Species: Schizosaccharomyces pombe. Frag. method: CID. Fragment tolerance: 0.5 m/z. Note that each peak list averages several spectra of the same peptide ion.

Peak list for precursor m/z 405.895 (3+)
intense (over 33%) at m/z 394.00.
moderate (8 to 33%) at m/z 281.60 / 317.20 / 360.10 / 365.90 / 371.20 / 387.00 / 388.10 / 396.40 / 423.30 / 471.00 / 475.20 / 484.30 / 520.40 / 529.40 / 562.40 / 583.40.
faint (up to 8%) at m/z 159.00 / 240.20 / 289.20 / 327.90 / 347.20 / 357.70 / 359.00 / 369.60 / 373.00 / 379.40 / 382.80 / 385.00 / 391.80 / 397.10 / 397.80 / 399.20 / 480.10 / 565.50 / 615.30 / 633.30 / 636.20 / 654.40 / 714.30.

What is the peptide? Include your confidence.
#1 GTVIIVASDANR	0.99

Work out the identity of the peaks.
289.20 (y2), 360.10 (y3), 475.20 (y4), 281.60 (y5(2+)), 633.30 (y6), 317.20 (y6(2+)), 423.30 (y8(2+)), 529.40 (y10(2+)), 159.00 (b2), 371.20 (b4), 484.30 (b5), 583.40 (b6), 654.40 (b7), 615.30 (y6-18), 714.30 (y7-18), 357.70 (y7-18(2+)), 520.40 (y10-18(2+)), 240.20 (b3-18)

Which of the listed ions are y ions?
y2, y3, y4, y5, y6, y8 and y10.